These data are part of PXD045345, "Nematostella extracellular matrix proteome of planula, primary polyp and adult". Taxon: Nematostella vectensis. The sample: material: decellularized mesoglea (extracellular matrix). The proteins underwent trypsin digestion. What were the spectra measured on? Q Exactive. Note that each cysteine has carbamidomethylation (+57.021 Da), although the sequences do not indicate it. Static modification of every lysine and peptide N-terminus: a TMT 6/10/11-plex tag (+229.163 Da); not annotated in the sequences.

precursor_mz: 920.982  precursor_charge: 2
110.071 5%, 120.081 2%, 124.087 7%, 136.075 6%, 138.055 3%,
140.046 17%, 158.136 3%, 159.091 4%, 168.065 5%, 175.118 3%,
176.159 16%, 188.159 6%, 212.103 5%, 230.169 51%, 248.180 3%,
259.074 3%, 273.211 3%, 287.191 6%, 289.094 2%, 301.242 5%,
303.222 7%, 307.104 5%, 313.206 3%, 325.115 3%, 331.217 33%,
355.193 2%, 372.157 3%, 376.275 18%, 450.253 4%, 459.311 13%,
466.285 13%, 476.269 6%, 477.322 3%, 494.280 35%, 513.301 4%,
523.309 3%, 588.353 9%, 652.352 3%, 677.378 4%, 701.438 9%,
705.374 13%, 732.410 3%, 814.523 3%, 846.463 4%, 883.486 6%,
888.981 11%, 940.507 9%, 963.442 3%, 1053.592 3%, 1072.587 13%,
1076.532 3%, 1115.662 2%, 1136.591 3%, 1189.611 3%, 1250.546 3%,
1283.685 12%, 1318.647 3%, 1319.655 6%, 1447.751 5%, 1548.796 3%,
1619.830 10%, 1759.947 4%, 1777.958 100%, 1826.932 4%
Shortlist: not identified